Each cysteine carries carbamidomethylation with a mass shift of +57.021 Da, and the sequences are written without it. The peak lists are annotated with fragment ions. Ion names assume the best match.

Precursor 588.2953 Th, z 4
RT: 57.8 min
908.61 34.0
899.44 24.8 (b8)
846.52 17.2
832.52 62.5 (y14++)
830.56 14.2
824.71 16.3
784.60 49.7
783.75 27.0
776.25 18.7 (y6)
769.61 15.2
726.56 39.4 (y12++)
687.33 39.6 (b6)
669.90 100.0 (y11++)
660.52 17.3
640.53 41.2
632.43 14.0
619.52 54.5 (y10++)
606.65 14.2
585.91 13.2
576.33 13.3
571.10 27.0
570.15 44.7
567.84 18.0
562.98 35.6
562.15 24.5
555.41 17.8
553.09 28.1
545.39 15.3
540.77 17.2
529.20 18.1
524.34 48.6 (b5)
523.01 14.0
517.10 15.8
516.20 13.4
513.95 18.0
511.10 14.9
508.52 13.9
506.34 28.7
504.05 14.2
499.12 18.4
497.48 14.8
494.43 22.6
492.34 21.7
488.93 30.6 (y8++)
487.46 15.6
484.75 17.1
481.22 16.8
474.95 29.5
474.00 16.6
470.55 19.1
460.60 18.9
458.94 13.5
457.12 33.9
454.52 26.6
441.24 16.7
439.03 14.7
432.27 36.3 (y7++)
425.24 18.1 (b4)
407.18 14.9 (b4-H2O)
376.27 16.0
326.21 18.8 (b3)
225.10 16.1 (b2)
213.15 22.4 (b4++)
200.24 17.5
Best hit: SHTVVYPDITNFLSVDCRAR (very high)
PTMs: only the fixed ones; Formula: C102H160N30O32S; Error: -0.6 ppm; Backbone bonds with an ion: 11 of 19; Precursor neutral mass: 2349.152 Da; Residues whose order the peaks leave open: S1-H2, P7-D8, N11-F12, V15-R20

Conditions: The biological source of the sample is Pogona vitticeps. The digest was prepared with trypsin. Data acquired on Orbitrap Fusion Lumos. Fragment tolerance: 0.5 m/z.